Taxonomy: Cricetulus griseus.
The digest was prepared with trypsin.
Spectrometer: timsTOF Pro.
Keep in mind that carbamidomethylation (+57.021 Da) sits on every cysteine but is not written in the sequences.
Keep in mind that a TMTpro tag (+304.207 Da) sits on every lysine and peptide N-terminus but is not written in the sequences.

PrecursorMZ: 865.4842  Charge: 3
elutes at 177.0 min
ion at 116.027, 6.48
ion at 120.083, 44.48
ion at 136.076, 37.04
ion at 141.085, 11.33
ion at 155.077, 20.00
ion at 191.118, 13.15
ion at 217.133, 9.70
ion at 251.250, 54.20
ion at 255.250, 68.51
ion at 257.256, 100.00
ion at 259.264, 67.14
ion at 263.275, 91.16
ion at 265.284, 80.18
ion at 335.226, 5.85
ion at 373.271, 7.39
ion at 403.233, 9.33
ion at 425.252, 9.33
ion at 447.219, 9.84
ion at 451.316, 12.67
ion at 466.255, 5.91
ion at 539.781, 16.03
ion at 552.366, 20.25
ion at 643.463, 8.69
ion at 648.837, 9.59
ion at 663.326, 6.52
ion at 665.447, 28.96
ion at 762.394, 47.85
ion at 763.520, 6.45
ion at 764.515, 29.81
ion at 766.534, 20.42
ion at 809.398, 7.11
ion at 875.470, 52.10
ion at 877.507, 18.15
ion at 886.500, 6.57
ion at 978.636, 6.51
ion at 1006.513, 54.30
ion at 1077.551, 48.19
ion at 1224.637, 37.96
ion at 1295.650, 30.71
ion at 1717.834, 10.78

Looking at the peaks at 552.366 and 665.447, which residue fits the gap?
The residue mass of leucine or isoleucine (L/I) is 113.084, which matches the gap of 113.081.

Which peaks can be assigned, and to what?
ion	m/z
y1	451.316
y2	552.366
y3	665.447
y4	764.515
y6	978.636
b3	663.326
b4	762.394
b5	875.470
b6	1006.513
b7	1077.551
b8	1224.637
b9	1295.650
b13	1717.834
immonium F	120.083
immonium Y	136.076

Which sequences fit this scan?
DNEVLMAFASYATIVLTK
Confidence: confident

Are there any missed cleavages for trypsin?
Zero.

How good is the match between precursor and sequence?
With a calculated m/z of 865.4847, the error comes to -0.6 ppm.

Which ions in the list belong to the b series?
b3, b4, b5, b6, b7, b8, b9 and b13.

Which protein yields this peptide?
Microsomal glutathione S-transferase 1 (H671_8g19410, A0A061HWY0), residues 100 to 117 (other genes whose proteins hold it: 1).